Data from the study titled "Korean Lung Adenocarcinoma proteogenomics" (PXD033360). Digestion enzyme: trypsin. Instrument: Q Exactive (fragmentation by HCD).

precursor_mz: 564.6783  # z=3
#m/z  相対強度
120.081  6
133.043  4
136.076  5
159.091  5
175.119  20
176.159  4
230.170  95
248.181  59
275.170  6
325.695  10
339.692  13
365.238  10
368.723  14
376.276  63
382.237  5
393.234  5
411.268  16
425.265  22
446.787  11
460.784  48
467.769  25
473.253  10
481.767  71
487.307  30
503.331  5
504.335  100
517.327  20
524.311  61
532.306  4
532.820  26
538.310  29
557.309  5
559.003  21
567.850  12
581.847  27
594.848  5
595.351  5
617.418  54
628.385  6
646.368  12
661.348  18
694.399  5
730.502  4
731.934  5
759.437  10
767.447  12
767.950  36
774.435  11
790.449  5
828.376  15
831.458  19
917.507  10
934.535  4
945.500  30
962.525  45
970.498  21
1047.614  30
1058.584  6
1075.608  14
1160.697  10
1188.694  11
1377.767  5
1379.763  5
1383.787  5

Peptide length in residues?
Residue count: 10.

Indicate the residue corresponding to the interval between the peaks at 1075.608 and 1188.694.
The peaks are 113.086 apart, matching leucine or isoleucine (L/I) with residue mass 113.084.

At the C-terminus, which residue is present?
Lysine, written K.

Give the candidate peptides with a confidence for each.
* [TMT6plex]-YRELGNIIQK[TMT6plex] (99%)

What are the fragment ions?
{"y1 +K[TMT6plex]": 376.276, "y2 +Q": 504.335, "y3 +I": 617.418, "y4 +I": 730.502, "b1 +[TMT6plex]-Y": 393.234, "b2 2+ +R": 275.170, "b3 2+ +E": 339.692, "b6 +LGN": 962.525, "b6 2+": 481.767, "b7 +I": 1075.608, "b7 2+": 538.310, "b8 +I": 1188.694, "b8 2+": 594.848, "y2-NH3": 487.307, "b2-NH3": 532.306, "b3-NH3": 661.348, "b4-NH3": 774.435, "b5-NH3": 831.458, "b6-NH3": 945.500, "b6-NH3 2+": 473.253, "b7-NH3": 1058.584, "a1": 365.238, "a6": 934.535, "a7": 1047.614, "a8": 1160.697, "parent-NH3 3+": 559.003, "immonium Y": 136.076, "whole tag": 230.170, "b8 2+ iso1": 595.351}